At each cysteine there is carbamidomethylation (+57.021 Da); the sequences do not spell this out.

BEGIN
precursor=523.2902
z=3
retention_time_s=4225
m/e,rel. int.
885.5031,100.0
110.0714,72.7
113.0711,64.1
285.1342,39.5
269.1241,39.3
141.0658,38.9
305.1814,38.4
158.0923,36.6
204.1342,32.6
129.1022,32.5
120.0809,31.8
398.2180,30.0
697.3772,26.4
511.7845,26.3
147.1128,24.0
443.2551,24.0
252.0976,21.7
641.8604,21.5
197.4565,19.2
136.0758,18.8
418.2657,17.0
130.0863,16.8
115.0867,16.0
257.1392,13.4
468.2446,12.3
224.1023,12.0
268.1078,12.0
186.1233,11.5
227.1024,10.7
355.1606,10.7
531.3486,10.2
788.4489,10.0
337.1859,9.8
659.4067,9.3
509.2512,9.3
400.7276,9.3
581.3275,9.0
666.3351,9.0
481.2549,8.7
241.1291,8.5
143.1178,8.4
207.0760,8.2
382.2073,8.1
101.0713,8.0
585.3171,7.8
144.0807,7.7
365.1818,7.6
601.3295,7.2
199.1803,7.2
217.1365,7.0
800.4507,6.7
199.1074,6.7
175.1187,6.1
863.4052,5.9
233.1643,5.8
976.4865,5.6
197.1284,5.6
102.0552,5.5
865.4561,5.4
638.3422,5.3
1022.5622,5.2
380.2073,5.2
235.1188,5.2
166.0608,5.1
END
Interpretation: R(+0.98)QIFHPEQLITGK [0.60]; alternatively RQ(+0.98)LFHPEQLITGK [0.25]; alternatively RQ(+0.98)IFHPEQLITGK [0.10]
Observed mass: 1566.849 Da
Peaks accounted for (first sequence): 101.0713 imm(Q), 102.0552 imm(E), 110.0714 imm(H), 120.0809 imm(F), 129.1022 y1-H2O, 130.0863 y1-NH3, 147.1128 y1, 186.1233 y2-H2O, 199.1074 internal-PE-CO, 204.1342 y2, 227.1024 internal-PE, 235.1188 internal-HP, 257.1392 internal-FH-CO, 269.1241 b2-NH3, 285.1342 internal-FH, 305.1814 y3, 355.1606 internal-PEQ, 382.2073 b3-NH3, 398.2180 internal-IFH, 418.2657 y4, 443.2551 y8^2, 468.2446 internal-PEQL, 511.7845 y9^2, 531.3486 y5, 581.3275 internal-PEQLI, 585.3171 y10^2, 641.8604 y11^2, 659.4067 y6, 666.3351 b5-NH3, 697.3772 y12-NH3^2, 788.4489 y7, 885.5031 y8, 1022.5622 y9

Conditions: The analysed material came from Homo sapiens. Recorded for this sample: material: saliva; clinical group: healthy; fraction: 7. Spectra were acquired by HCD fragmentation.